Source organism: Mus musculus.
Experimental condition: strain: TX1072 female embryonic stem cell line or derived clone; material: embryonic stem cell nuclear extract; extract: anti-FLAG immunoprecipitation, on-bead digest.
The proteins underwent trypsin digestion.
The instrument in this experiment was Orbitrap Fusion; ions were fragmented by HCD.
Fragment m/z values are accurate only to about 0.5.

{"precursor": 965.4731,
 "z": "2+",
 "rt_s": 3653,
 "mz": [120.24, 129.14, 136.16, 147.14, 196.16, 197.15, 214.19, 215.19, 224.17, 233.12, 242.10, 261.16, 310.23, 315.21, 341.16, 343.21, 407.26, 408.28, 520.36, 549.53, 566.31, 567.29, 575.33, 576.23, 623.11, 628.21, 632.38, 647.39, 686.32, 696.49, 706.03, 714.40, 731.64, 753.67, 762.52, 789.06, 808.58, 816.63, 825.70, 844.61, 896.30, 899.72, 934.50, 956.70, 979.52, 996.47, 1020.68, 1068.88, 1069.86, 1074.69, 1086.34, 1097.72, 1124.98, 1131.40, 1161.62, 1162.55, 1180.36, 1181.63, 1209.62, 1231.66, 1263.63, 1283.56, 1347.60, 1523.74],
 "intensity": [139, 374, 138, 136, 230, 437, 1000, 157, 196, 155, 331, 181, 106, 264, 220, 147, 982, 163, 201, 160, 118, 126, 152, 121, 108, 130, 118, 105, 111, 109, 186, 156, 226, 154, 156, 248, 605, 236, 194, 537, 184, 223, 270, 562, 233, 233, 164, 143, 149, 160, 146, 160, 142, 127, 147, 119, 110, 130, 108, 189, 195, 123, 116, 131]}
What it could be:
1) KGEPGPPDCDGPLFLPYK: 0.99
PTMs: none
Intensity explained: 40%
Bonds covered: 9 of 17
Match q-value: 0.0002
Protein: Ribosome-binding protein 1 (Rrbp1, Q99PL5)
Protein's organism: Mus musculus
Matched peaks:
120.24	imm F
129.14	y1-H2O
136.16	imm Y
147.14	y1
310.23	y2
315.21	b3
407.26	y3
408.28	y3 isotope
520.36	y4
566.31	b6
632.38	b13 2+
706.03	b14 2+
731.64	y13 2+
762.52	y6-H2O or b15 2+
808.58	y15 2+
934.50	y8
956.70	precursor-H2O 2+
979.52	b10-NH3
996.47	b10
1263.63	b13
1523.74	b15